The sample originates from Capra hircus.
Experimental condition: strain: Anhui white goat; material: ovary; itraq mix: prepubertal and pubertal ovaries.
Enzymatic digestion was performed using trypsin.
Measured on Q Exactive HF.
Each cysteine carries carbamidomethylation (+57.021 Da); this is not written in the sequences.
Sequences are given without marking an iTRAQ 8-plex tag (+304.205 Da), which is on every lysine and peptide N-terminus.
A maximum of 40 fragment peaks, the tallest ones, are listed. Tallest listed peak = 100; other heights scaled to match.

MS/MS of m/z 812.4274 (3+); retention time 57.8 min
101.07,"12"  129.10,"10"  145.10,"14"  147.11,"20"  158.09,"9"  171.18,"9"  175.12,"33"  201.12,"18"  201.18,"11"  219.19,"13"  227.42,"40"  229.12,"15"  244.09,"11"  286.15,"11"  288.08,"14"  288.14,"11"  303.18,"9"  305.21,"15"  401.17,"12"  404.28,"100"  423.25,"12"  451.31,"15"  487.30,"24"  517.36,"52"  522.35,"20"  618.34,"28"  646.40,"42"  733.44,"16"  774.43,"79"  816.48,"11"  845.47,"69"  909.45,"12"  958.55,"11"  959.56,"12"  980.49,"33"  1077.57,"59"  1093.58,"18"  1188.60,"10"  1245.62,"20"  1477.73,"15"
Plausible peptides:
1. VIESTQDLGN[+0.9840]DLAGVMALQR (prob. 0.95)
Formula: C96[13C]7H175N28[15N]O36S
Error: -3.1 ppm
Cleavages seen: 14 of 19
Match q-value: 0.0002
Source protein: Spectrin beta chain (SPTBN1, A0A8C2XT25)
Organism: Capra hircus
Observed mass: 2434.260 Da
Peak labels:
imm(Q)	101.07
y1-NH3	158.09
y1	175.12
internal DL-CO	201.12
internal DL	229.12
internal QD	244.09
y2-NH3	286.15
internal GN[+0.9840]D	288.08
y2	303.18
b1	404.28
y4	487.30
b2	517.36
y5	618.34
b3	646.40
b4	733.44
y7	774.43
b5-H2O	816.48
y8	845.47
y9	958.55
b7	1077.57
y11	1188.60
y12	1245.62
b11	1477.73